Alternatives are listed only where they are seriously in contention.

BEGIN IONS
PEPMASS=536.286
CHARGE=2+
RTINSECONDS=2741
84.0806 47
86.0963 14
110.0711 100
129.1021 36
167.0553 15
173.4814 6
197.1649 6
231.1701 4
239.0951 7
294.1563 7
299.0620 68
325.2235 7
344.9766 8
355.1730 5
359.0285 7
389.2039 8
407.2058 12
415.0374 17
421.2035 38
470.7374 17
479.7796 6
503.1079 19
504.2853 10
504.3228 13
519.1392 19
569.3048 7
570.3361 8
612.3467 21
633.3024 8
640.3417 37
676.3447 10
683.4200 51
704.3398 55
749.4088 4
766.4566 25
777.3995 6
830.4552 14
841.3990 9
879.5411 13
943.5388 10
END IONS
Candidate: RM[Oxidation]DTLAHVL, 0.99
Mods: oxidation on M2
Formula: C45H78N14O14S
Theoretical neutral mass: 1070.5543 Da
Bond coverage: 4 of 8
Protein's organism: Homo sapiens
Stretches of unproven order: R1-L5
Assignments:
- imm. L/I, 86.0963
- imm. H, 110.0711
- y2, 231.1701
- b3-CH4SO, 355.1730
- b7++, 421.2035
- b8++, 470.7374
- p-CH4SO++, 504.2853
- b5-CH4SO, 569.3048
- b5, 633.3024
- b6-CH4SO, 640.3417
- a6, 676.3447
- b6, 704.3398
- b7-CH4SO, 777.3995
- b7, 841.3990

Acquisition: The sample under study is from Homo sapiens. The sample: run type: fraction series; strain: SK-N-MC expressing HLA-A*02:01; material: cells; health: Ewing sarcoma; treatment: interferon gamma; dose: 100 IU/mL; time: 24 h; extract: HLA class I peptides (bb7.2 immunoprecipitation); fraction: 2. Peptides analyzed as is, no protease digest. Precursors were fragmented using HCD; instrument: Orbitrap Fusion.